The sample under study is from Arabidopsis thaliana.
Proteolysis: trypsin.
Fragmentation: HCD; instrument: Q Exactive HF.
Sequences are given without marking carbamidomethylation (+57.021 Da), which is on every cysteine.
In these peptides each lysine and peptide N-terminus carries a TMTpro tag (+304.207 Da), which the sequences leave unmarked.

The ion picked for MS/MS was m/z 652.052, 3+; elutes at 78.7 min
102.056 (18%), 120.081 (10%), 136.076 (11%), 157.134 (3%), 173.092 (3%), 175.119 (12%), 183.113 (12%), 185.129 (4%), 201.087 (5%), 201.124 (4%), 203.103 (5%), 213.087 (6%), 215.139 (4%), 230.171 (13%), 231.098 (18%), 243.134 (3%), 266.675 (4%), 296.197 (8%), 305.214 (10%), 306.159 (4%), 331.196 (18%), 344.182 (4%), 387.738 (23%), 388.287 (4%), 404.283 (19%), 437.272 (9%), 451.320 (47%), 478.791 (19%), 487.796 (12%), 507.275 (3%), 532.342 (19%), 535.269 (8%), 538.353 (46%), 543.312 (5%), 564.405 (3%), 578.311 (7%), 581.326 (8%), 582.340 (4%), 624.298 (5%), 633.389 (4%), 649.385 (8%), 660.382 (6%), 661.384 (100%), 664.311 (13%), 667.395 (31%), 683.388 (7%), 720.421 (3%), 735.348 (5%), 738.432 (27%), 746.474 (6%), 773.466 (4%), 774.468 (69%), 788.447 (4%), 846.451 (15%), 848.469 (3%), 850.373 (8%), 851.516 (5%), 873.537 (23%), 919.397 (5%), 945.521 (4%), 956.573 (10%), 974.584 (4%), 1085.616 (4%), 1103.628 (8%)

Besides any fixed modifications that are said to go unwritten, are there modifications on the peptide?
The answer is no.

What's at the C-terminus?
That is lysine (K).

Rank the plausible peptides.
VQELVTELAESK
Match confidence: 99%

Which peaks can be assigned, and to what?
- imm. E, 102.056
- internal LA-CO, 157.134
- internal AE-CO, 173.092
- internal VT-H2O, 183.113
- internal LA, 185.129
- internal AE, 201.087
- internal VT, 201.124
- internal TE-CO, 203.103
- internal TE-H2O, 213.087
- internal EL-CO, 215.139
- internal TE, 231.098
- internal EL, 243.134
- cleaved tag, 305.214
- internal TEL, 344.182
- b1, 404.283
- y1, 451.320
- b2, 532.342
- y2, 538.353
- a3, 633.389
- y3-H2O, 649.385
- b3, 661.384
- y3, 667.395
- y4-H2O, 720.421
- y4, 738.432
- a4, 746.474
- b4, 774.468
- y5, 851.516
- b5, 873.537
- b6-H2O, 956.573
- b6, 974.584
- b7-H2O, 1085.616
- b7, 1103.628